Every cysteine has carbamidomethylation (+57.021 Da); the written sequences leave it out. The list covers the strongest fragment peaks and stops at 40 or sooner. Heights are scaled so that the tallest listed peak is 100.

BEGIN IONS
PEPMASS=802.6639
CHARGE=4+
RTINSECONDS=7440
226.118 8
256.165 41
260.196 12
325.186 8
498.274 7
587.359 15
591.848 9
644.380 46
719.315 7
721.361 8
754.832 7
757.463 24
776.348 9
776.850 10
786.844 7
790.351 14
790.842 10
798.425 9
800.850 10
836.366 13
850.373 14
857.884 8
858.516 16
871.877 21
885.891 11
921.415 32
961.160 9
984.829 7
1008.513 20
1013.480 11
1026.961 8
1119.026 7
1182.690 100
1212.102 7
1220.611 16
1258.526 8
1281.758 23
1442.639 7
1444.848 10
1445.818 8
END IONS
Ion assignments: b3 256.165, y2 260.196, internal-PNL 325.186, y5 587.359, y11(2+) 591.848, y6 644.380, y7 757.463, y8 858.516, y26(3+) 961.160, y27(3+) 984.829, y28(3+) 1008.513, b19(2+) 1013.480, b21(2+) 1119.026, y11 1182.690, y21-NH3(2+) 1212.102, y21(2+) 1220.611, y12 1281.758
Putative peptide: ALAAGADVVHFDVMDNHYVPNLTIGPMVLK - fairly high
Modified residues: none
Calculated monoisotopic mass: 3206.6257 Da
Precursor mass error: +0.3 ppm
Matched intensity: 60%
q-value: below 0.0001
Source protein: Ribulose-phosphate 3-epimerase (rpe, P0AG09)
Organism: Escherichia coli
Observed mass: 3206.626 Da
Order not fixed by the main ion series: A1-L2, G5-V9, H10-Y18, P20-N21, P26-V28, L29-K30

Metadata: Species in the dataset: Escherichia coli and Bacillus subtilis subsp. subtilis 6051-HGW. Experimental condition: strain: K12; material: cells; medium: M9 minimal medium with glucose; treatment: glucose-2-13C labeling; dose: 0% 13C2 glucose (natural abundance). The peptides result from digestion with trypsin. Fragmentation by HCD; spectra measured on Q Exactive Plus.